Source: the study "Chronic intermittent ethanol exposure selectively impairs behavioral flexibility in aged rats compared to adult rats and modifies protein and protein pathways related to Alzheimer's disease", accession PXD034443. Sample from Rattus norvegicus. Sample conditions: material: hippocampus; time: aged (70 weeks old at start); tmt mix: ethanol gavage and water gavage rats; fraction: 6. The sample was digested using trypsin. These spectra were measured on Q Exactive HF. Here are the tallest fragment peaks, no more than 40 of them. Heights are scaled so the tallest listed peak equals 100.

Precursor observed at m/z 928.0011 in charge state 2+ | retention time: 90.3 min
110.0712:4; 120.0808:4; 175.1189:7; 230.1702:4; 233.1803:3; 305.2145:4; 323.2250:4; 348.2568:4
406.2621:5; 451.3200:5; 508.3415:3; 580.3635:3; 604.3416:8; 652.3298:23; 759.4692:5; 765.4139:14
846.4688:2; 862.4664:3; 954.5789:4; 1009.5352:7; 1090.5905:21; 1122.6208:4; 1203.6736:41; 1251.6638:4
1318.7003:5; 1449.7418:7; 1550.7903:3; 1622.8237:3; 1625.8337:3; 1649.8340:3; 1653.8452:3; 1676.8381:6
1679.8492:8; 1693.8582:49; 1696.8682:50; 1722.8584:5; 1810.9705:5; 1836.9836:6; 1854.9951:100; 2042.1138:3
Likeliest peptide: (tmtpro)-TMDLPFLETNTLR
ID confidence: almost certain
Alternatives: nothing close
Modified residues: a TMTpro tag on the N-terminus; Precursor error: -0.3 ppm; Backbone bonds with an ion: 9 of 12; From protein: 1-phosphatidylinositol 4,5-bisphosphate phosphodiesterase gamma-1 (Plcg1, P10686); Order not shown by the fragments: T9-L12
Ion assignments: 1854.9951 is parent, 1203.6736 is y10, 652.3298 is b3, 1090.5905 is y9, 765.4139 is b4, 604.3416 is y5, 1449.7418 is y12, 1009.5352 is b6, 175.1189 is y1, 406.2621 is b1, 1318.7003 is y11, 120.0808 is immonium F, 305.2145 is cleaved tag, 1251.6638 is b8, 1122.6208 is b7, 862.4664 is b5, 846.4688 is y7